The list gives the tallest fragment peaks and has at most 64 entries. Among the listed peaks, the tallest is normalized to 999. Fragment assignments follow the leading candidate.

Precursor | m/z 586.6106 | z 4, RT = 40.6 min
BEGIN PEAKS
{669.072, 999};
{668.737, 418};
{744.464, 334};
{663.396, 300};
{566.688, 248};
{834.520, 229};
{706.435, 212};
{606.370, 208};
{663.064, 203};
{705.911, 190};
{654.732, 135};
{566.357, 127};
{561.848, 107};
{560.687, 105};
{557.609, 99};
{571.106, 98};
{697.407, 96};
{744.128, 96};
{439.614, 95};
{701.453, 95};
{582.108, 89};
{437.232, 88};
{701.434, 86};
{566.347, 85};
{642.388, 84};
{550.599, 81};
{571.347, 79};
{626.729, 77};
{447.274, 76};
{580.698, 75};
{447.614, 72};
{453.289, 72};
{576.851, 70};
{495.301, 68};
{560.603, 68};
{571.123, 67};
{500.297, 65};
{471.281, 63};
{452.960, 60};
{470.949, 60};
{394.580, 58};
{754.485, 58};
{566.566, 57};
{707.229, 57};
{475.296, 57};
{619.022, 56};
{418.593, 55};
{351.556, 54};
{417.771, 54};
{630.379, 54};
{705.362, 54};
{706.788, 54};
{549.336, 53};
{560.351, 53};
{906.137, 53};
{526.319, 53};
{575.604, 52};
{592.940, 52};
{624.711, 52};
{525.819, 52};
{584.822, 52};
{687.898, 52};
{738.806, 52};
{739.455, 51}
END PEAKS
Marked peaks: y(20)+++ = 668.74; b(8)+ = 834.52; y(21)+++ = 706.44; y(11)++ = 606.37; y(14)++ = 705.91; y(14)-NH3++ = 697.41; y(22)+++ = 744.13; prec-H2O++++ = 582.11; y(14)+++ isotope = 471.28; y(14)+++ = 470.95; b(8)++ = 417.77; y(10)-NH3++ = 549.34
Likeliest peptide: (+42.01)-ALLPRALGVGAAPSLRRAARALT
Estimated confidence: very likely
Competing matches: none close
Molecular formula: C103H183N35O27
Error: +4.7 ppm
Intensity explained: 25%
Bonds covered: 6 of 22
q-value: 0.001
Protein match: Glutathione reductase, mitochondrial (Gsr, P47791)
Position in protein: 2-24
Organism: Mus musculus
Precursor neutral mass: 2342.413 Da
Order not fixed by the main ion series: P4-G8, G10-A12, P13-T23

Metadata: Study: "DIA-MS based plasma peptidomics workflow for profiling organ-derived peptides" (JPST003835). The sample is from Mus musculus. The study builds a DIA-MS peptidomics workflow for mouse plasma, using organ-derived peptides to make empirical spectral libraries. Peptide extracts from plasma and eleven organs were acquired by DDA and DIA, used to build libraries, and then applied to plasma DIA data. The sample: material: liver; extract: endogenous peptide extract. No protease digestion was performed before the peptides were measured. For these measurements the instrument was timsTOF HT.